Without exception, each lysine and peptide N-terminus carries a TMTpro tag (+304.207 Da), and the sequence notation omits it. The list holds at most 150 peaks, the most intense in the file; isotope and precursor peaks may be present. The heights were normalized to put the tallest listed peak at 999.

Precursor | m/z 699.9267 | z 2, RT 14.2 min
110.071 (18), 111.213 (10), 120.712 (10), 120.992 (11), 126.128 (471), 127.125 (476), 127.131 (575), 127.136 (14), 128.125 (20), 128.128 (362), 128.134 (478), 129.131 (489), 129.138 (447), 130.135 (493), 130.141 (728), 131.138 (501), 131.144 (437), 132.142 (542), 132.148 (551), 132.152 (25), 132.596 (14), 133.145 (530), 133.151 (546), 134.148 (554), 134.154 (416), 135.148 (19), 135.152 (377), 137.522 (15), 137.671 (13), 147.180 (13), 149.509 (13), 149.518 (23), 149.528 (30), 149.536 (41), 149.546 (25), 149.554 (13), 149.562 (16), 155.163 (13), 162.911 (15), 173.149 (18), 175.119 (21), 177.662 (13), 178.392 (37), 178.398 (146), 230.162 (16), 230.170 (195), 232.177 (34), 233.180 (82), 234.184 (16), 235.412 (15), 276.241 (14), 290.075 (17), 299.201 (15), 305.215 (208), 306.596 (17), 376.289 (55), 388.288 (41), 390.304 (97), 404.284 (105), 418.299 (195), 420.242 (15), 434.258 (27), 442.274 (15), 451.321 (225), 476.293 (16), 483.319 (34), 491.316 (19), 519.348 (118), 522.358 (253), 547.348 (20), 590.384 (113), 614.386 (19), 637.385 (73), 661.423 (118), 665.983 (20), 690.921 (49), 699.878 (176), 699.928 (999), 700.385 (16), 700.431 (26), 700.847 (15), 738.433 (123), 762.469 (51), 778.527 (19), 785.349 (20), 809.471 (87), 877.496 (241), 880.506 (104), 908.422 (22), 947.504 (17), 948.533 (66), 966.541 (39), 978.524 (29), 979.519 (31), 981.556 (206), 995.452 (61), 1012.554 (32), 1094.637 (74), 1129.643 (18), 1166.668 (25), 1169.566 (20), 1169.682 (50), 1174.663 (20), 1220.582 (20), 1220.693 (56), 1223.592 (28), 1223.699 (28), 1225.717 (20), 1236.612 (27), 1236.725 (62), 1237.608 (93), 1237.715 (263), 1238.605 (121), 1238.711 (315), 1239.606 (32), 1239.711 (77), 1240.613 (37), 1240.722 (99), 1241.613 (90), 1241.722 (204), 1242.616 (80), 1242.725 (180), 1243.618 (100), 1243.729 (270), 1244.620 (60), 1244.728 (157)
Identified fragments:
  451.321 y1
  522.358 y2
  637.385 y3
  738.433 y4
  809.471 y5
  880.506 y6
  981.556 y7
  418.299 b1
  519.348 b2
  590.384 b3
  661.423 b4
  762.469 b5
  877.496 b6
  948.533 b7
  390.304 a1
  690.921 precursor-H2O++
  699.928 precursor++
  305.215 whole tag
  126.128 tag reporter
  127.125 tag reporter
  127.131 tag reporter
  127.136 tag reporter
  128.125 tag reporter
  128.128 tag reporter
  128.134 tag reporter
  129.131 tag reporter
  129.138 tag reporter
  130.135 tag reporter
  130.141 tag reporter
  131.138 tag reporter
  131.144 tag reporter
  132.142 tag reporter
  132.148 tag reporter
  132.152 tag reporter
  133.145 tag reporter
  133.151 tag reporter
  134.148 tag reporter
  134.154 tag reporter
  135.148 tag reporter
  135.152 tag reporter
  700.431 precursor++ M+1
Interpretation: LTAATN(+0.98)AK - 0.99
PTMs: deamidation on N6 | Formula: C49[13C]14H109N11[15N]4O19 | Monoisotopic mass: 1397.8375 Da | Precursor error: +0.9 ppm | Bonds covered: 7 of 7 | Residues whose order the peaks leave open: none

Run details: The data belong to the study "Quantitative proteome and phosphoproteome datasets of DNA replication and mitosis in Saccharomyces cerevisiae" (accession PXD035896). Organism(s): Saccharomyces cerevisiae. Enzymatic digestion was performed using trypsin. MS2 fragmentation method: HCD.